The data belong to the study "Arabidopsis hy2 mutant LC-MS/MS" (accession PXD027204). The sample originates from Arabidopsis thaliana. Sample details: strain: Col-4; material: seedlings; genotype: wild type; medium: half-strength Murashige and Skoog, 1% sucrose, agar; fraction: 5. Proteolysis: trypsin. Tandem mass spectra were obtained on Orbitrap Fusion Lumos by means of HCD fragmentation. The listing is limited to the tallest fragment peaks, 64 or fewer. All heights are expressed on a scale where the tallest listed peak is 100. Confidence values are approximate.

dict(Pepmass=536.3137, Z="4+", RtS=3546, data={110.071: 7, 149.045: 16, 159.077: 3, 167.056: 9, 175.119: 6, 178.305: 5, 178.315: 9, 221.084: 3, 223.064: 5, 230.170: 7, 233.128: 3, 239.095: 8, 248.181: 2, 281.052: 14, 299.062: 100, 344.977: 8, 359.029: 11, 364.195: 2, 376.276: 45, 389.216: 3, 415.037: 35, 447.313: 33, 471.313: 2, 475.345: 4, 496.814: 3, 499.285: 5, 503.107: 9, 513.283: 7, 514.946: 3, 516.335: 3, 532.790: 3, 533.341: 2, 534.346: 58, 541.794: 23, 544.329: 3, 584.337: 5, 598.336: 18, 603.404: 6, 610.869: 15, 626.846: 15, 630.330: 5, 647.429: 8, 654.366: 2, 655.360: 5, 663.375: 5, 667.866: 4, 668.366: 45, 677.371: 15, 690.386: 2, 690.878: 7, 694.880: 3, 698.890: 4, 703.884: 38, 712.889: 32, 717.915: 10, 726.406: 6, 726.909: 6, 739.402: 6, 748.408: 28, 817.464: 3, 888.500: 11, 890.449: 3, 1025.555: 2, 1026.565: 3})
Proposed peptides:
1. (tmt)-GIATASSAHGLGTAALSAK(tmt) (confidence 99%)
Molecular formula: C87[13C]8H162N24[15N]2O29
Calculated monoisotopic mass: 2141.2210 Da
Precursor mass error: +2.2 ppm
Bonds covered: 13 of 18
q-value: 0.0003
Stretches of unproven order: G1-A3, T4-S7
Marked peaks:
110.071	H immonium
159.077	internal AS
230.170	whole tag
376.276	y1
447.313	y2
471.313	b3
513.283	b9++
516.335	y3-H2O
532.790	b10-H2O++
534.346	y3
541.794	b10++
598.336	b11++
626.846	b12++
647.429	y4
668.366	b13-H2O++
677.371	b13++
703.884	b14-H2O++
712.889	b14++
739.402	b15-H2O++
748.408	b15++
817.464	b7
888.500	b8
1025.555	b9